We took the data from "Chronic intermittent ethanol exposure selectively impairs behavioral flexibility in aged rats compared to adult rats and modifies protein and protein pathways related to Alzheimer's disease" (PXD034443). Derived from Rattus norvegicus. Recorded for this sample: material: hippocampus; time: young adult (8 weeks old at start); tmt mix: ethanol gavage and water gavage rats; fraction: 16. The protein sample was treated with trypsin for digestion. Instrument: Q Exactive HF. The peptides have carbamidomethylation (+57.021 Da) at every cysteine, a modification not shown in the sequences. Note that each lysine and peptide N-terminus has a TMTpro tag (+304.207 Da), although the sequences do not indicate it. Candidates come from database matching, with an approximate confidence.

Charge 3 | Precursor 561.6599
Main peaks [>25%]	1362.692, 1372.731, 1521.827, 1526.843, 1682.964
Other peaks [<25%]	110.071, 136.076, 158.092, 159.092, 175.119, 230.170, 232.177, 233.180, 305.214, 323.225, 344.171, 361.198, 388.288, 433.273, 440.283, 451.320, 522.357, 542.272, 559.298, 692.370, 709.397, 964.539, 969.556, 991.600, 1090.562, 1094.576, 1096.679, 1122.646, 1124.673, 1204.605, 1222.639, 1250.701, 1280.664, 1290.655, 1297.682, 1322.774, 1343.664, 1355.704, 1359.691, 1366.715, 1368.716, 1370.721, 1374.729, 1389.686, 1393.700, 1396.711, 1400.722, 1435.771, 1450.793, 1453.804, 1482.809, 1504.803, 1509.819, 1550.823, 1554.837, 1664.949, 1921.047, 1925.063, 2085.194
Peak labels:
mz,ion
158.092,y1-NH3
159.092,immonium W
175.119,y1
305.214,intact tag
344.171,y2-NH3
361.198,y2
433.273,b1
542.272,y4-NH3
559.298,y4
692.370,b3
991.600,y5
1096.679,a4
1122.646,y6
1124.673,b4
1250.701,y7
1322.774,b6
1682.964,parent
Possible sequences:
1. QQMKPTWR (confidence 0.90)
Modifications: only the fixed ones; Monoisotopic mass: 1681.9583 Da; Explained intensity: 22%; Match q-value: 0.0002; Observed mass: 1681.958 Da; Order not fixed by the main ion series: P5-T6